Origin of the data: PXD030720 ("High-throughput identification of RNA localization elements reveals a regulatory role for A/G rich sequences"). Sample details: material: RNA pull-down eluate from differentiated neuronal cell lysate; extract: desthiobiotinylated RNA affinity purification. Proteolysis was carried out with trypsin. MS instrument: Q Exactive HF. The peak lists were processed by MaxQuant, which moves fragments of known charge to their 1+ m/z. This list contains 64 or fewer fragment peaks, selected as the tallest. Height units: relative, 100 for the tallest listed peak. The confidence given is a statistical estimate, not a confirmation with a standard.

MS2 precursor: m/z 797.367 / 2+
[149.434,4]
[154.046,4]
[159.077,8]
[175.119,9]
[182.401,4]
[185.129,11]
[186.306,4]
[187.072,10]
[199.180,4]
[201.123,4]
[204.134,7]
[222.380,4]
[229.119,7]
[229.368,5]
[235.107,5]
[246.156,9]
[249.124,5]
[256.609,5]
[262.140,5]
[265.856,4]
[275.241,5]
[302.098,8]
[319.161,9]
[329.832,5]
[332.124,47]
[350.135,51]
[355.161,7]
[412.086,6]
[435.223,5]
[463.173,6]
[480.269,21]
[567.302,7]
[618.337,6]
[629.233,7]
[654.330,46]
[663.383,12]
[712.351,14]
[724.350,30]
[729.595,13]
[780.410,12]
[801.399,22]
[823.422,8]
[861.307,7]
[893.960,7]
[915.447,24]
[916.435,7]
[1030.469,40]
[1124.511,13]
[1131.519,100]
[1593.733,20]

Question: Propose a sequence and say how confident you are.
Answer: FSDLTDNFSSPHAR
Estimated probability: 99%

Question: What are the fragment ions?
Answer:
y(1) 175.119
DL-CO internal 201.123
DL internal 229.119
b(2) 235.107
y(2) 246.156
b(3)-H2O 332.124
b(3) 350.135
y(4) 480.269
y(5) 567.302
y(6) 654.330
y(7) 801.399
y(8) 915.447
y(9) 1030.469
y(10) 1131.519
p 1593.733

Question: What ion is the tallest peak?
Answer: m/z 1131.519, ion y(10), the last 10 residues (TDNFSSPHAR), charge 1+.

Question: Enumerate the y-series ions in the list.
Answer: y1, y2, y4, y5, y6, y7, y8, y9 and y10.

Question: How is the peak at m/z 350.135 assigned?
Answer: The peak at m/z 350.135 is assigned to b(3), which represents the first 3 residues (FSD), charge 1+.

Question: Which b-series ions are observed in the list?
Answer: b2 and b3.